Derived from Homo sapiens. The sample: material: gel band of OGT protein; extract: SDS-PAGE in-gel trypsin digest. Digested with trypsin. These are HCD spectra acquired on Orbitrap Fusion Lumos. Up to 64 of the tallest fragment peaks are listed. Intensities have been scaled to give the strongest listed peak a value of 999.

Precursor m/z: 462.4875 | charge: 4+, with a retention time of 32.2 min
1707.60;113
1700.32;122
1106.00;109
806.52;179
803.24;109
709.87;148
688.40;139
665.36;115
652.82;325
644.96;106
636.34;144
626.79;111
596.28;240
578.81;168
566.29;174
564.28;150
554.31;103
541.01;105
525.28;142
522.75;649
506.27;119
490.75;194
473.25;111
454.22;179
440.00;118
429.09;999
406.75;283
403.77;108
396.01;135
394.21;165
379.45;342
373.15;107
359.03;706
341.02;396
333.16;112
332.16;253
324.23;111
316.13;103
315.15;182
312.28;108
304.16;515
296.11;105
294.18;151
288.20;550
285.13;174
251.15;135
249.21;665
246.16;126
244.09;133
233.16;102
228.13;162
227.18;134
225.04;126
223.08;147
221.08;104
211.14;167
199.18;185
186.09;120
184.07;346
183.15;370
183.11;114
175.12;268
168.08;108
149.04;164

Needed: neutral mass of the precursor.
Mass (neutral) 1845.921 Da, computed as (m/z − 1.00728) × 4.

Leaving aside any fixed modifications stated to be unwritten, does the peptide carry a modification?
Yes: oxidation on M11.

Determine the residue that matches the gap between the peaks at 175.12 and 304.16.
The gap is 129.04, which matches glutamate (E), residue mass 129.04.

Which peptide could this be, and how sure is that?
QGFPIIFHGVM[+15.9949]GKDER [99%]

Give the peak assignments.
[(168.08, "b2-H2O"), (175.12, "y1"), (186.09, "b2"), (304.16, "y2"), (315.15, "b3-H2O"), (316.13, "b3-NH3"), (324.23, "int(PII)"), (333.16, "b3"), (379.45, "y13 4+"), (454.22, "y8 2+"), (473.25, "y12 3+"), (490.75, "b9-NH3 2+"), (522.75, "y9 2+"), (525.28, "b5-H2O"), (564.28, "y10-CH4SO 2+"), (596.28, "y10 2+"), (652.82, "y11 2+")]